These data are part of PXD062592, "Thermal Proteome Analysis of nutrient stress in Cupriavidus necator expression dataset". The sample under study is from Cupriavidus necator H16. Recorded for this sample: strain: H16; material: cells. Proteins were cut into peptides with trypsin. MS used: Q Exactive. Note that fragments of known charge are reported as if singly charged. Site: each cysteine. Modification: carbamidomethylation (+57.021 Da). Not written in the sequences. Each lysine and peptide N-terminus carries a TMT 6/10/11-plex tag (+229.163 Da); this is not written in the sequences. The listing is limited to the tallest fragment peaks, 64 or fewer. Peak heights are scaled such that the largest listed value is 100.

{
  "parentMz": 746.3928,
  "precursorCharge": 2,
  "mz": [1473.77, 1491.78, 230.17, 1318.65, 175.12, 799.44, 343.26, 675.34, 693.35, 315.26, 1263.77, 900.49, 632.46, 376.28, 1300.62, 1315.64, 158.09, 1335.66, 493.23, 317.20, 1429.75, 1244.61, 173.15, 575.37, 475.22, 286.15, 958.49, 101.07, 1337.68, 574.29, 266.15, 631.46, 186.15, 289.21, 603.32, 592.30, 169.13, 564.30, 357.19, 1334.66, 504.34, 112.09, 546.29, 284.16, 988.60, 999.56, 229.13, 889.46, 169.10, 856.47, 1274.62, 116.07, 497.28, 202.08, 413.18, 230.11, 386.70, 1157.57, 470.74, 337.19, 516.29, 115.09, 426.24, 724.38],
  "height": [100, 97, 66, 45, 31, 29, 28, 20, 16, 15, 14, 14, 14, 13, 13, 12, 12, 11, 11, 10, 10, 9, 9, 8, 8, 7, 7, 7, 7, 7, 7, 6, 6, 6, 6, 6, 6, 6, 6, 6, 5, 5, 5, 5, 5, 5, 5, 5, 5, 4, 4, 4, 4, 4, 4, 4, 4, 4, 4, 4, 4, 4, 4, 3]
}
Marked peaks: none
Peptide call: unknown
Precursor neutral mass: 1490.771 Da